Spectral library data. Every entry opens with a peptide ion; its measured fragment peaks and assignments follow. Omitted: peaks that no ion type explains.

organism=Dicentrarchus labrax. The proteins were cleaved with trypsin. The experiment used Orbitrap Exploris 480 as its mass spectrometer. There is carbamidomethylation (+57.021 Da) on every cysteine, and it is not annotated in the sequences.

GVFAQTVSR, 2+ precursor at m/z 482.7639
120.081[8306] F immonium
129.102[10000] a2
175.119[4949] y1
304.164[1182] b3
462.268[1838] y4
590.325[2942] y5
661.363[3855] y6
808.433[3416] y7
Est. probability: 0.99